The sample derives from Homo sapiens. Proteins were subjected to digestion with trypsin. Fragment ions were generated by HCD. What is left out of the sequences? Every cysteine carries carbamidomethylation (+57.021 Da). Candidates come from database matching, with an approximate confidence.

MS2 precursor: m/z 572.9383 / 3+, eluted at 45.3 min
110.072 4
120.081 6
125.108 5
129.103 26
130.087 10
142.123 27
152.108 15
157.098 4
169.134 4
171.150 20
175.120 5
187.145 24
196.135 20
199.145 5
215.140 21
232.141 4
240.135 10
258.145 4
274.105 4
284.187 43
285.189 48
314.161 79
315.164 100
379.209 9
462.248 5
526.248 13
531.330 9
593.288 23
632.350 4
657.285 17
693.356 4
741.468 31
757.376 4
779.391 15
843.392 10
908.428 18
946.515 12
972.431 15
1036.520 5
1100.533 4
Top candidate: LTSDAEKESVMM[Oxidation]FGR
Posterior probability: 0.95
Next best: n/a
Modified residues: oxidation on M12 | Monoisotopic mass: 1715.7859 Da | Bond coverage: 9 of 14 | Source protein: S1 RNA-binding domain-containing protein 1 (SRBD1, Q8N5C6) | Residues: 509-523 | Species: Homo sapiens | Observed mass: 1715.793 Da | Stretches of unproven order: L1-T2, S3-E6, S9-V10
Interpreted peaks:
175.12  y1
232.14  y2
379.21  y3
526.25  y4
657.29  y5
843.39  y7
972.43  y8
1100.53  y9
215.14  b2
462.25  y4-CH4SO
593.29  y5-CH4SO
779.39  y7-CH4SO
908.43  y8-CH4SO
187.15  a2
120.08  Imm-F